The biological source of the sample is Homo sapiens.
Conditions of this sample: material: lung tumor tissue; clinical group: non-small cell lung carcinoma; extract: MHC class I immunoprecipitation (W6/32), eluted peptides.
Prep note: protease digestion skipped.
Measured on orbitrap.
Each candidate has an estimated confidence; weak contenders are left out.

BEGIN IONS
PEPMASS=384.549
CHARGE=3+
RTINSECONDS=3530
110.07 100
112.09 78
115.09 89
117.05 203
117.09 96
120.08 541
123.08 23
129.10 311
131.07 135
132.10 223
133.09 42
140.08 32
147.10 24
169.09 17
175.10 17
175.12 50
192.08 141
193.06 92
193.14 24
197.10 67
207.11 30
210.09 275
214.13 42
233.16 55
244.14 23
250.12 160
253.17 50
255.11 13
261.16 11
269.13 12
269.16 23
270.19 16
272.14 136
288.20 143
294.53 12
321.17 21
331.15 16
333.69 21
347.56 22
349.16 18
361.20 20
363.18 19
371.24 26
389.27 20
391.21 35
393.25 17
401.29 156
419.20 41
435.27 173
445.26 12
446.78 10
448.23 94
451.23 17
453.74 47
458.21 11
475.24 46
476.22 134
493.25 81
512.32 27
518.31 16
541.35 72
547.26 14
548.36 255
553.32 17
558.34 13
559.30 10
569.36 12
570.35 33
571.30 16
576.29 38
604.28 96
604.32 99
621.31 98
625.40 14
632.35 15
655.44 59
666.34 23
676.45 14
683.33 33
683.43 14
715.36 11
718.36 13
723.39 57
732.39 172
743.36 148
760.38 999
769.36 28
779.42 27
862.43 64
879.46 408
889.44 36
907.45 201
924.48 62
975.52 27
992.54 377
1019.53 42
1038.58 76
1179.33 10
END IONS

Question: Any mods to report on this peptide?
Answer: Nope.

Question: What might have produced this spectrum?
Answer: GRFNERFIL
Confidence: 99%
Next best: none close

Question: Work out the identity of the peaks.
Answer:
112.09 R-17 immonium
120.08 F immonium
132.10 y1
197.10 b2-17
214.13 b2
361.20 b3
458.21 b4-17
475.24 b4
547.26 internal RFNE
548.36 y4
576.29 a5
604.28 b5
732.39 a6
743.36 b6-17
760.38 b6
879.46 a7
889.44 b7-18
907.45 b7

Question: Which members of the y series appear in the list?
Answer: y1 and y4.